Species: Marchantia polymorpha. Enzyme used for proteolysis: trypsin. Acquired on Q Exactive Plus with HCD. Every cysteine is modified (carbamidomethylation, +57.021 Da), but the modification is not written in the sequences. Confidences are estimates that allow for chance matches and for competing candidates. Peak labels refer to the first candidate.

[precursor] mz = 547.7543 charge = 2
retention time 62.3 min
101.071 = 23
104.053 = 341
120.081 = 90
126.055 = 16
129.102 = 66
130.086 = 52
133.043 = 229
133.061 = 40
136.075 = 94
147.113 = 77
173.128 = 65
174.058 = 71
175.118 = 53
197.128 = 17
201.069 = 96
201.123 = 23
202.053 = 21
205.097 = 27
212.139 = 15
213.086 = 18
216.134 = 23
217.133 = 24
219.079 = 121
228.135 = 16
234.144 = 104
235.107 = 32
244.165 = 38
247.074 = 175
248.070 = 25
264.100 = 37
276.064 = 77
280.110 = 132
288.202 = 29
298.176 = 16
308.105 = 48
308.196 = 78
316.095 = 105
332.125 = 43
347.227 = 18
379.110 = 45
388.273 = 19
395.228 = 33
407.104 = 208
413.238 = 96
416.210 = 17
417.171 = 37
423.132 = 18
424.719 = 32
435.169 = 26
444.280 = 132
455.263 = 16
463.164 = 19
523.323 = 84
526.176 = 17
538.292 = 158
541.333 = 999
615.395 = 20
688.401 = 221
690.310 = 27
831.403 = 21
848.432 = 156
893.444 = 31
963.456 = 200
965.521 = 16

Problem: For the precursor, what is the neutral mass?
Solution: First m/z − 1.00728, then × 2: 1093.494 Da.

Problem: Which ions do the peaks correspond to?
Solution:
ion	m/z
Imm-M	104.05
Imm-F	120.08
y(1)-18	129.10
y(1)-17	130.09
Imm-C(cam)	133.04
y(1)	147.11
internal LS-28	173.13
internal LS	201.12
y(2)-18	216.13
a(2)	219.08
y(2)	234.14
b(2)	247.07
internal DC-28	248.07
internal DC	276.06
internal CF-28	280.11
internal PLS	298.18
internal CF	308.11
internal PPL	308.20
y(3)	347.23
a(3)	379.11
internal PPLS	395.23
b(3)	407.10
y(7)-17^2+	416.21
internal DCF	423.13
y(7)^2+	424.72
y(4)	444.28
internal FPPL	455.26
y(5)-18	523.32
y(5)	541.33
y(6)	688.40
y(7)-17	831.40
y(7)	848.43
y(8)	963.46

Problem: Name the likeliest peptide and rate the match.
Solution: MDCFPPLSK
Chance of being right: 99%
Alternatives: -

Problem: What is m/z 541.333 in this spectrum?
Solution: The ion observed at m/z 541.333 is y(5). It represents the last 5 residues (PPLSK), charge 1+.

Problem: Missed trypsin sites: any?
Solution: No, none.

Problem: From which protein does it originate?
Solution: Uncharacterized protein (AXG93_1520s1340, A0A176VGI3), residues 204 to 212 (other genes whose proteins hold it: 1).

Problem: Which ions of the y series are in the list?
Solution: y1, y2, y3, y4, y5, y6, y7 and y8.